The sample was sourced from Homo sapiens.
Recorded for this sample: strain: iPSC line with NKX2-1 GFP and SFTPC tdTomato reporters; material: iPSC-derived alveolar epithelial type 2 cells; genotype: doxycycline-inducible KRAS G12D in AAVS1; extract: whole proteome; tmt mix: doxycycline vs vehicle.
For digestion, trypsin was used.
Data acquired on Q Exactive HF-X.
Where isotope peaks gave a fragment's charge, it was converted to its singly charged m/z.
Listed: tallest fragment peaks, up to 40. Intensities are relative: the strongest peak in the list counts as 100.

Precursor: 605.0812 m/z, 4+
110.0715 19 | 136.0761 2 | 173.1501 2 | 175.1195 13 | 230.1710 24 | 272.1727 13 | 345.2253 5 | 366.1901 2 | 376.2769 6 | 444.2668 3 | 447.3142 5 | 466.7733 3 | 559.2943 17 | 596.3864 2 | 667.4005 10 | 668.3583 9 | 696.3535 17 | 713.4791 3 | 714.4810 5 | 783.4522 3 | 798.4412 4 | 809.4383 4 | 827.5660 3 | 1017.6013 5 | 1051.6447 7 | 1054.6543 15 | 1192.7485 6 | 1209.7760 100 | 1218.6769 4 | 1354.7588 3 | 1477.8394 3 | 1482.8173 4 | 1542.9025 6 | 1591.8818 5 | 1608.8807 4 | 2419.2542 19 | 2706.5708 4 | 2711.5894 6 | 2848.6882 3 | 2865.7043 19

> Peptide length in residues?
A total of 15 residues.

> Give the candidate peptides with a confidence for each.
(tmt)-VDDHLMGK(tmt)QHMGYAK(tmt)
P(correct): 0.99

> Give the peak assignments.
110.0715 is Imm-H | 136.0761 is Imm-Y | 230.1710 is whole tag | 376.2769 is y1 | 444.2668 is b2 | 447.3142 is y2 | 559.2943 is b3 | 667.4005 is y4 | 668.3583 is a4 | 696.3535 is b4 | 798.4412 is y5 | 809.4383 is b5 | 1354.7588 is b8 | 1477.8394 is y9 | 1482.8173 is b9 | 1608.8807 is y10